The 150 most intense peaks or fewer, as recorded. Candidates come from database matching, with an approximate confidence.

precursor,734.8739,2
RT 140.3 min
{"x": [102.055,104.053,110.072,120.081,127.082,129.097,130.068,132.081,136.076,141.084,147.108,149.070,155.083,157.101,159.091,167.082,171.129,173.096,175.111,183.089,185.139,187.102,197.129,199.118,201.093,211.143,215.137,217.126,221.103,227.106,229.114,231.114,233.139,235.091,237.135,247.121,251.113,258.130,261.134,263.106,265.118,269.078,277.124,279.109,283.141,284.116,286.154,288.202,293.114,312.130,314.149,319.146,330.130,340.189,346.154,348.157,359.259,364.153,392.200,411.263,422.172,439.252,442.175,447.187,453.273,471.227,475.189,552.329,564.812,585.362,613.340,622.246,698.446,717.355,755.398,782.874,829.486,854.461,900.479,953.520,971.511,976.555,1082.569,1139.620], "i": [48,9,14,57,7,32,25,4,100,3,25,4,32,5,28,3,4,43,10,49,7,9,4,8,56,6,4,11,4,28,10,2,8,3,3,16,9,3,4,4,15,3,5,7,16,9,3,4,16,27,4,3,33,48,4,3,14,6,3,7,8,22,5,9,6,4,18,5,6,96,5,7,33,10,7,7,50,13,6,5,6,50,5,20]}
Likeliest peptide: EAEYFMLPELVK (99%)
Elemental formula: C69H105N13O20S
Calculated monoisotopic mass: 1467.7320 Da
Mass error: +0.9 ppm
Explained intensity: 45%
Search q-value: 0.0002
Species: Gallus gallus
Precursor neutral mass: 1467.733 Da
Explained peaks: 136.076 = Y immonium | 585.362 = y5 | 120.081 = F immonium | 829.486 = y7 | 976.555 = y8 | 340.189 = int LPE | 102.055 = a1 | 698.446 = y6 | 330.130 = b3 | 1139.620 = y9 | 293.114 = int EY | 265.118 = int EY-CO | 104.053 = M immonium | 622.246 = b5-H2O | 211.143 = int LP | 364.153 = int AEY | 453.273 = int LPEL | 471.227 = int MLPE | 392.200 = int FML

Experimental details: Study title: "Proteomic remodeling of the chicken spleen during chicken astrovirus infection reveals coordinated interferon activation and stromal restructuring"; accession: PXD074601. Organism(s): Gallus gallus. Digestion of the proteins employed trypsin. Mass spectrometer: Q Exactive.